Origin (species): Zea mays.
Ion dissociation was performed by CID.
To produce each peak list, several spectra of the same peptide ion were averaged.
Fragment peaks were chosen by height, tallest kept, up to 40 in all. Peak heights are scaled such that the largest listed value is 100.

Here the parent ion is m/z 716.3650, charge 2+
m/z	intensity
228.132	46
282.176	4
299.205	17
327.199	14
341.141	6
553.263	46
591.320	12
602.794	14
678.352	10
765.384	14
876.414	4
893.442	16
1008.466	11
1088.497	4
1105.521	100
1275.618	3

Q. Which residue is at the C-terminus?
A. Arginine, written R.

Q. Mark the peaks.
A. 228.132 is b3 | 299.205 is a4 | 327.199 is b4 | 341.141 is internal PDQ | 553.263 is y10 2+ | 591.320 is y5 | 602.794 is y11 2+ | 678.352 is y6 | 765.384 is y7 | 876.414 is y8-NH3 | 893.442 is y8 | 1008.466 is y9 | 1088.497 is y10-NH3 | 1105.521 is y10 | 1275.618 is y12

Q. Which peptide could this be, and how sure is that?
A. GVAVPDQSSPYGVR, 99%

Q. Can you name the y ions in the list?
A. y5, y6, y7, y8, y9, y10, y11 and y12.

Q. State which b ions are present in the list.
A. b3 and b4.